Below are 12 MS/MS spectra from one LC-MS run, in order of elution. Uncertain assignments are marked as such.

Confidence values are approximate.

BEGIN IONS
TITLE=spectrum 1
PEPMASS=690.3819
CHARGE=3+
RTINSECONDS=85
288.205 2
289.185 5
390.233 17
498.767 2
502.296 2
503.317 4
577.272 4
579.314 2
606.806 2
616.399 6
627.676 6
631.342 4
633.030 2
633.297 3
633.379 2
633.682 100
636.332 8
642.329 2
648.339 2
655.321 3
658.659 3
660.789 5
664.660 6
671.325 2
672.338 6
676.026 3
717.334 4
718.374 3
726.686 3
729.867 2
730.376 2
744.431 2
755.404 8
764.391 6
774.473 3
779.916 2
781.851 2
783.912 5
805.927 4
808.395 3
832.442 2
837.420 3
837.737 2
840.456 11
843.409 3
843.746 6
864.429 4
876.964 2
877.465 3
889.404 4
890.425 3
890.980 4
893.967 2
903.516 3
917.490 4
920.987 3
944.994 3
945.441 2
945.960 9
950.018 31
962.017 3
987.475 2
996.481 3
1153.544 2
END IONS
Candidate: GIPQ[Deamidated]ETLIEALQ[Deamidated]SAILTAAK 80%
Fragment ions: 289.185 -> y3, 390.233 -> y4, 503.317 -> y5, 616.399 -> y6, 633.682 -> y18 3+, 774.473 -> y8, 903.516 -> y9, 950.018 -> y18 2+

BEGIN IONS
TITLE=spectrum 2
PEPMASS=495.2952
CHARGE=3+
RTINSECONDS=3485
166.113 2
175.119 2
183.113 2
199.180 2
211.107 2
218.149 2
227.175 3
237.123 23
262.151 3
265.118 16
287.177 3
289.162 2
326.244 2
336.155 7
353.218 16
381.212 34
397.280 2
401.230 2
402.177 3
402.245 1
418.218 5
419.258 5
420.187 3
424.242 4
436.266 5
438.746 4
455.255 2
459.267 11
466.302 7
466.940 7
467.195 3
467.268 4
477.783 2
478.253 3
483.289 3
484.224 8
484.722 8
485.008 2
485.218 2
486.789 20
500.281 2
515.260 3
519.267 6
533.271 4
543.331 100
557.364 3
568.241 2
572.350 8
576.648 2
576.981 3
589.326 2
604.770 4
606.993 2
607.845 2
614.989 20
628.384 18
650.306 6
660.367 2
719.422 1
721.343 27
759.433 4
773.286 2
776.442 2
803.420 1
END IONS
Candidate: EVGLITGQ[Deamidated]KPVLTK 70%
Fragment ions: 199.180 -> int(LI-CO), 211.107 -> b2-H2O, 227.175 -> int(LI), 381.212 -> b4-H2O, 419.258 -> y12 3+, 436.266 -> y8 2+, 455.255 -> b9-H2O 2+, 477.783 -> y9-H2O 2+, 486.789 -> y9 2+, 543.331 -> y10 2+, 557.364 -> y5, 628.384 -> y12 2+

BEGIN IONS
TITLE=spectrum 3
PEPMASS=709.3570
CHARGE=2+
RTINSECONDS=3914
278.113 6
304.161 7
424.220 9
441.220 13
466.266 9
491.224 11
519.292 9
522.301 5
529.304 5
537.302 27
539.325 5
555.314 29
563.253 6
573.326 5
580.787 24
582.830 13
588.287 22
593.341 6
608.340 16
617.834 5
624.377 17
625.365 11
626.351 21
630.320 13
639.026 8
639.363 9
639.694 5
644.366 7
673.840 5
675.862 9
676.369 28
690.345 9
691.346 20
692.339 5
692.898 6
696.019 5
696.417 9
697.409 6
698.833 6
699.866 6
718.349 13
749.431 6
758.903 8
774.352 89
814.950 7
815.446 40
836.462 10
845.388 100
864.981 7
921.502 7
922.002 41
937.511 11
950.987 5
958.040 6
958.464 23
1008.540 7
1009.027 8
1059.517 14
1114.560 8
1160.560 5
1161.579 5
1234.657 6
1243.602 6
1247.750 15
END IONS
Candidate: ASVTTIAGEFHER 99%
Fragment ions: 304.161 -> y2, 441.220 -> y3, 555.314 -> b6-H2O, 573.326 -> b6, 580.787 -> y10 2+, 588.287 -> y4, 626.351 -> b7-H2O, 630.320 -> y11 2+, 644.366 -> b7, 673.840 -> y12 2+, 774.352 -> y6, 845.388 -> y7, 958.464 -> y8, 1059.517 -> y9, 1114.560 -> b11, 1160.560 -> y10, 1243.602 -> b12

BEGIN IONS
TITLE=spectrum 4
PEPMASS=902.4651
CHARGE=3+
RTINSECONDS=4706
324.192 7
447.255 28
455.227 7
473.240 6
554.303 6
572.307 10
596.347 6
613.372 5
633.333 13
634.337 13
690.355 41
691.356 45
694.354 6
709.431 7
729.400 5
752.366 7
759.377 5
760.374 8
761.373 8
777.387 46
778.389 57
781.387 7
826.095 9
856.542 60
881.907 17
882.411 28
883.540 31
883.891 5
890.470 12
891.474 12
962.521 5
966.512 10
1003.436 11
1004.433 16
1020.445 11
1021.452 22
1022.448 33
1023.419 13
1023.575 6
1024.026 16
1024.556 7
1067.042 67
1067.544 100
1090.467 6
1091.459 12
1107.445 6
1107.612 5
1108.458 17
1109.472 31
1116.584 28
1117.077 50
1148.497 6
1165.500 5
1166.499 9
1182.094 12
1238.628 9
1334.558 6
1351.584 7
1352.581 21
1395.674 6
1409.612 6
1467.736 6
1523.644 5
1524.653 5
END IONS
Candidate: EVLMVSDENGVVYATADKPLAVEVR with an M+1 precursor 60%
Fragment ions: 324.192 -> b3-H2O, 455.227 -> b4-H2O, 473.240 -> b4, 554.303 -> b5-H2O, 572.307 -> b5, 826.095 -> y23 3+, 1067.042 -> y20 2+, 1067.544 -> y20 2+ M+1, 1116.584 -> y21 2+, 1117.077 -> y21 2+ M+1, 1182.094 -> y22 2+, 1238.628 -> y23 2+

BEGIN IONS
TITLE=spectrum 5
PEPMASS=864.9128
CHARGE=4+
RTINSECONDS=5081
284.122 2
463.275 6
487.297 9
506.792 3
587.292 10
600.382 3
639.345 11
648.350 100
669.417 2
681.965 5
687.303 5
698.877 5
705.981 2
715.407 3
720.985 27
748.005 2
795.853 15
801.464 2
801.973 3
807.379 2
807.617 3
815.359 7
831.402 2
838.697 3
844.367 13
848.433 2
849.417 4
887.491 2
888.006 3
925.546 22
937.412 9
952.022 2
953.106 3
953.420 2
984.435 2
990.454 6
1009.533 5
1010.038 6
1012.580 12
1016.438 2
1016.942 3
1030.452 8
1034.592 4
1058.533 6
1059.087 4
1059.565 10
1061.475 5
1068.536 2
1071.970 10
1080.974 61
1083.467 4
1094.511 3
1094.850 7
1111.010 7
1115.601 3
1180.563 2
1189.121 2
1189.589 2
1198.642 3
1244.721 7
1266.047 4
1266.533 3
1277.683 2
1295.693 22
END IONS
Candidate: VLHDTPEGEGHMCAIPADWTPGESPLDINVVR with an M+1 precursor 90%
Fragment ions: 284.122 -> int(PEG), 463.275 -> y8 2+, 487.297 -> y4, 506.792 -> y9 2+, 600.382 -> y5, 639.345 -> y12-H2O 2+, 648.350 -> y12 2+, 687.303 -> b19 3+, 698.877 -> y13 2+, 715.407 -> y6, 720.985 -> b20 3+, 795.853 -> b15 2+, 815.359 -> b23 3+, 831.402 -> b8-H2O, 925.546 -> y8, 937.412 -> b18 2+, 990.454 -> b28 3+, 1012.580 -> y9, 1030.452 -> b19 2+, 1071.970 -> b20-H2O 2+, 1080.974 -> b20 2+, 1094.511 -> b31 3+, 1094.850 -> b31 3+ M+1, 1198.642 -> y11, 1266.047 -> b24 2+, 1277.683 -> y12-H2O, 1295.693 -> y12

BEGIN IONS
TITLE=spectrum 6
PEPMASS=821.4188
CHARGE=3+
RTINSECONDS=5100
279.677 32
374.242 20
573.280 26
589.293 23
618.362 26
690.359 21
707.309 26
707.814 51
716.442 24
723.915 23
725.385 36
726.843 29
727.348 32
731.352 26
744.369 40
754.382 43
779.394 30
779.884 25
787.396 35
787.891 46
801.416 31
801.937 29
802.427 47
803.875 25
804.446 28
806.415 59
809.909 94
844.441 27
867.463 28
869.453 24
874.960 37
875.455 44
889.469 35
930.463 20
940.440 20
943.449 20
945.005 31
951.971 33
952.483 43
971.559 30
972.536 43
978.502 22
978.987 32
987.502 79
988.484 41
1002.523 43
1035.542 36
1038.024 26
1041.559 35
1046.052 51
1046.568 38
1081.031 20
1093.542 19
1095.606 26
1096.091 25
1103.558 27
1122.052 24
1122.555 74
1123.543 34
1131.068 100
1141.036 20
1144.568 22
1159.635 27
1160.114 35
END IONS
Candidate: TVSSIASELGAMRENIEDVQRR with an M+1 precursor 90%
Fragment ions: 279.677 -> y4 2+, 754.382 -> y20 3+, 787.396 -> y13 2+, 802.427 -> y6, 943.449 -> b18-H2O 2+, 951.971 -> y16 2+, 978.502 -> y17-H2O 2+, 978.987 -> y17-NH3 2+, 987.502 -> y17 2+, 1122.052 -> y20-H2O 2+, 1122.555 -> y20-NH3 2+, 1131.068 -> y20 2+

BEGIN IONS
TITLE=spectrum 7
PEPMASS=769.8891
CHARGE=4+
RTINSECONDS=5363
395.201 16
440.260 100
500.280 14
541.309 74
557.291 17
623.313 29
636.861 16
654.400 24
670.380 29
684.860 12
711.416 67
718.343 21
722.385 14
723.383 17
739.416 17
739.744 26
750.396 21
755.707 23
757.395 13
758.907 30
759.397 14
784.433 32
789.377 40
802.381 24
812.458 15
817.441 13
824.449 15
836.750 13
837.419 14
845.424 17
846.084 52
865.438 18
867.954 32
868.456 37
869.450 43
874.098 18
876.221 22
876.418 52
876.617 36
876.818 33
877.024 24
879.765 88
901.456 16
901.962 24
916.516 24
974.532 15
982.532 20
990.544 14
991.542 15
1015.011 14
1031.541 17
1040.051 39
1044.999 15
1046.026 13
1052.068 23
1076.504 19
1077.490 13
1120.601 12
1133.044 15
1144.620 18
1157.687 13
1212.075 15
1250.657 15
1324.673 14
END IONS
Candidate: VFQ[Deamidated]GEREMAADNKLLGEFDLTGITPAPR 45%; alternatively VFQGEREMAADN[Deamidated]KLLGEFDLTGITPAPR 30%
Fragment ions for the first candidate: 440.260 -> y4, 541.309 -> y5, 654.400 -> y6, 711.416 -> y7, 718.343 -> b6, 755.707 -> b20 3+, 789.377 -> b21 3+, 812.458 -> y8, 846.084 -> b23 3+, 879.765 -> b24 3+, 1076.504 -> b19 2+, 1133.044 -> b20 2+, 1212.075 -> b22 2+

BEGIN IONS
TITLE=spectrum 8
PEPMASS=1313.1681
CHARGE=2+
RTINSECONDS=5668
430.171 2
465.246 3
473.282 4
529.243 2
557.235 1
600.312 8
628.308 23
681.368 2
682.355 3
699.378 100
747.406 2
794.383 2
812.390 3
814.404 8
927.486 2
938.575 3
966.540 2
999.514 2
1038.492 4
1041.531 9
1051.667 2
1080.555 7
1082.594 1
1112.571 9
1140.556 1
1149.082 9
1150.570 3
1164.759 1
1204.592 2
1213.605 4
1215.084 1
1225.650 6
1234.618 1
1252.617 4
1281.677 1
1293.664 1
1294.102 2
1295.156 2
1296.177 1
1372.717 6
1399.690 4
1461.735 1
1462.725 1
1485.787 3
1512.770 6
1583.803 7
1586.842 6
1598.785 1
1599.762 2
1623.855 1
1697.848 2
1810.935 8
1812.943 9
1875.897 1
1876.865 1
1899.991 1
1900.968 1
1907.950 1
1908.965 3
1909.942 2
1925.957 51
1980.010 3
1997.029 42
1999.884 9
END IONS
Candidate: VVEHYPSPETLFLANIDPEIQGR with an M+1 precursor 99%
Fragment ions: 430.171 -> int(EHY), 465.246 -> b4, 473.282 -> y4, 529.243 -> int(VEHY), 600.312 -> a5, 628.308 -> b5, 681.368 -> y6-H2O, 682.355 -> y6-NH3, 699.378 -> y6, 794.383 -> b7-H2O, 812.390 -> b7, 814.404 -> y7, 927.486 -> y8, 1038.492 -> b9, 1041.531 -> y9, 1080.555 -> y19 2+, 1112.571 -> y10, 1140.556 -> y20-NH3 2+, 1149.082 -> y20 2+, 1204.592 -> y21-H2O 2+, 1213.605 -> y21 2+, 1225.650 -> y11, 1234.618 -> b11-H2O, 1252.617 -> b11, 1372.717 -> y12, 1399.690 -> b12, 1485.787 -> y13, 1512.770 -> b13, 1583.803 -> b14, 1586.842 -> y14, 1697.848 -> b15, 1810.935 -> b16, 1812.943 -> y16, 1899.991 -> y17, 1907.950 -> b17-H2O, 1908.965 -> b17-H2O M+1, 1925.957 -> b17, 1980.010 -> y18-NH3, 1997.029 -> y18

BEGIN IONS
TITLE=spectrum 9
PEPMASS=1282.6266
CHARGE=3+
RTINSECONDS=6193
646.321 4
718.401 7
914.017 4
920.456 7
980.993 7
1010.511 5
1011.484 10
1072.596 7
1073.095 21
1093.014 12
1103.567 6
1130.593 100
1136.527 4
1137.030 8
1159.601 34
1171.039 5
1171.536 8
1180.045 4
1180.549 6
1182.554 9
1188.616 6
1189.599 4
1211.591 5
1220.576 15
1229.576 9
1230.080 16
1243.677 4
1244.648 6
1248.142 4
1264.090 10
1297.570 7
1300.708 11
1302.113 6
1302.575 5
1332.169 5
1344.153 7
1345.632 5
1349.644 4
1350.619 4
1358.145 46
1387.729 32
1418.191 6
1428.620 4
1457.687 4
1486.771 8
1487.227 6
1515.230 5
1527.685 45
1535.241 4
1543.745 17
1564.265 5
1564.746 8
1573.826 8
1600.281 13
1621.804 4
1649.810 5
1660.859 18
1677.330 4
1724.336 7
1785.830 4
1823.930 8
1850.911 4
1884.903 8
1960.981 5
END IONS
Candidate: DVNAFVIGGHGDDMVPFIHYSSVSGIPISDLLSEEK with an M+1 precursor 99%
Fragment ions: 646.321 -> b6, 718.401 -> y6, 920.456 -> y8, 980.993 -> y18 2+, 1010.511 -> b10, 1011.484 -> b19 2+, 1093.014 -> b20 2+, 1130.593 -> y10, 1136.527 -> b21 2+, 1137.030 -> b21 2+ M+1, 1159.601 -> y21 2+, 1171.039 -> b22-H2O 2+, 1171.536 -> b22-NH3 2+, 1180.045 -> b22 2+, 1180.549 -> b22 2+ M+1, 1182.554 -> b12, 1220.576 -> b23-H2O 2+, 1229.576 -> b23 2+, 1230.080 -> b23 2+ M+1, 1243.677 -> y11, 1264.090 -> b24-H2O 2+, 1297.570 -> b13, 1300.708 -> y12, 1332.169 -> y24 2+, 1349.644 -> b26-NH3 2+, 1358.145 -> b26 2+, 1387.729 -> y13, 1418.191 -> y26 2+, 1428.620 -> b14, 1515.230 -> y28 2+, 1527.685 -> b15, 1535.241 -> y29-NH3 2+, 1543.745 -> y29 2+, 1564.265 -> b30 2+, 1573.826 -> y15, 1600.281 -> y30 2+, 1649.810 -> y31 2+, 1660.859 -> y16, 1677.330 -> b32 2+, 1823.930 -> y17, 1884.903 -> b18, 1960.981 -> y18

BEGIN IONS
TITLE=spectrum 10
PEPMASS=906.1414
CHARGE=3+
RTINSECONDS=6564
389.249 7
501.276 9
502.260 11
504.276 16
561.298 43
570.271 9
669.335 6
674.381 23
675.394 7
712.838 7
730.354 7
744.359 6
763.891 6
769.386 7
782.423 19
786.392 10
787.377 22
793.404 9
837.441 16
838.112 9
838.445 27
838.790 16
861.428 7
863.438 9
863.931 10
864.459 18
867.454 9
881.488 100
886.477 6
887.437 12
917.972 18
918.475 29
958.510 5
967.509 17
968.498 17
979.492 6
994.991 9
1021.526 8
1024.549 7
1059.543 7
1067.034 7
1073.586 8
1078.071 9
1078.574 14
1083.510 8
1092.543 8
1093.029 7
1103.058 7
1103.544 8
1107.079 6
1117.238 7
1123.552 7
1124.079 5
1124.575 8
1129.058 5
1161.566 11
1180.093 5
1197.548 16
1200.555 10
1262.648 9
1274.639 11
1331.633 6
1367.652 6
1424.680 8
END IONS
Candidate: NAPMGVVLVPTVIGGINDMYLGDTIR with an M+1 precursor 99%
Fragment ions: 389.249 -> y3, 504.276 -> y4, 561.298 -> y5, 570.271 -> b6, 669.335 -> b7, 674.381 -> y6, 712.838 -> y13 2+, 769.386 -> y14 2+, 782.423 -> b8, 837.441 -> y7, 838.445 -> y7 M+1, 864.459 -> b9-NH3, 881.488 -> b9, 917.972 -> y17 2+, 918.475 -> y17 2+ M+1, 958.510 -> y18-H2O 2+, 967.509 -> y18 2+, 968.498 -> y8, 1073.586 -> y20 2+, 1083.510 -> y9, 1197.548 -> y10, 1367.652 -> y12, 1424.680 -> y13

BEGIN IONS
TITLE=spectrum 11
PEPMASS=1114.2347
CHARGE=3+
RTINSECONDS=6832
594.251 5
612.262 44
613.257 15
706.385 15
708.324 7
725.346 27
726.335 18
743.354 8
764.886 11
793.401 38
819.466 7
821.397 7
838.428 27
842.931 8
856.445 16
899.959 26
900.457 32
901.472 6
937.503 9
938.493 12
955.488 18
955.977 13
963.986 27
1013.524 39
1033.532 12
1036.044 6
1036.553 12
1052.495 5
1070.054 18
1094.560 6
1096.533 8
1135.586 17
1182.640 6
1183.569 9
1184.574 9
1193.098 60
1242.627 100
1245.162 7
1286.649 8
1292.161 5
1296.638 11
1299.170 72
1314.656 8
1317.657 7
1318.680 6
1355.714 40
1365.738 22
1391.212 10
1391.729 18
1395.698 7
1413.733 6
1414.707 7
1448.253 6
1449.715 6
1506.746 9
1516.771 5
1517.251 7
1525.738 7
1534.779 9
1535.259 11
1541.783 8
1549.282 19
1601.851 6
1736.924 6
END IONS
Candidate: ELSDNALIVDMIVQNVGQDHLTDISFTVPR with an M+1 precursor 99%
Fragment ions: 612.262 -> b6-H2O, 706.385 -> y6, 725.346 -> b7-H2O, 726.335 -> b7-NH3, 743.354 -> b7, 764.886 -> y13 2+, 793.401 -> y14 2+, 819.466 -> y7, 838.428 -> b8-H2O, 842.931 -> y15 2+, 856.445 -> b8, 899.959 -> y16 2+, 900.457 -> y16 2+ M+1, 937.503 -> b9-H2O, 938.493 -> b9-NH3, 963.986 -> y17 2+, 1013.524 -> y18 2+, 1070.054 -> y19 2+, 1096.533 -> b20 2+, 1135.586 -> y20 2+, 1183.569 -> b11-H2O, 1184.574 -> b11-H2O M+1, 1193.098 -> y21 2+, 1242.627 -> y22 2+, 1296.638 -> b12-H2O, 1299.170 -> y23 2+, 1314.656 -> b12, 1317.657 -> b24 2+, 1355.714 -> y24 2+, 1391.212 -> y25 2+, 1395.698 -> b13-H2O, 1413.733 -> b13, 1448.253 -> y26 2+, 1525.738 -> b28-H2O 2+, 1534.779 -> b28 2+, 1541.783 -> b14, 1549.282 -> y28 2+

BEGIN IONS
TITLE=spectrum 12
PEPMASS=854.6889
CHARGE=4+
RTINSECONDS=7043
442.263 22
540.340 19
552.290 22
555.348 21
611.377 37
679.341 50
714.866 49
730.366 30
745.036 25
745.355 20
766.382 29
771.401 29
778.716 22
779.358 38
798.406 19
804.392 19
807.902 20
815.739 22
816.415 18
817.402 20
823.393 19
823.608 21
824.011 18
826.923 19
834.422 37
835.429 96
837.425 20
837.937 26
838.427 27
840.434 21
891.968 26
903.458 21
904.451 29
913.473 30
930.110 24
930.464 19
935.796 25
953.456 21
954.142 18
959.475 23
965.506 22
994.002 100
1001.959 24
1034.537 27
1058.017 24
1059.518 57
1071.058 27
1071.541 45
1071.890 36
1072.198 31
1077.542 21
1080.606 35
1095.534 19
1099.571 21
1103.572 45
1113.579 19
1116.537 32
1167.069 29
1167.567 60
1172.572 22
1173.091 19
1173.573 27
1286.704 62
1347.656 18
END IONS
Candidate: IALELAGTELATNMGM[Oxidation]LGALAGLTHAVTMDGLDK with an M+1 precursor 85%
Fragment ions: 540.340 -> b5, 611.377 -> b6, 679.341 -> y13 2+, 714.866 -> y14 2+, 771.401 -> y15 2+, 779.358 -> y7, 798.406 -> y16-NH3 2+, 826.923 -> y17-NH3 2+, 835.429 -> y17 2+, 891.968 -> y18 2+, 965.506 -> y19 2+, 994.002 -> y20 2+, 1059.518 -> y21 2+, 1077.542 -> y32 3+, 1116.537 -> y22 2+, 1167.069 -> y23 2+, 1167.567 -> y23 2+ M+1

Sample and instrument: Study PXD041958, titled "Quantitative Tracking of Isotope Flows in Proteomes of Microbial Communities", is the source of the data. Recorded for this sample: organism: acid mine drainage microbial community; material: biofilm; time: time point 0; setting: laboratory bioreactor, 40 °C, aerobic. Proteolysis: trypsin. Fragmentation by CID; spectra measured on LTQ Orbitrap Velos.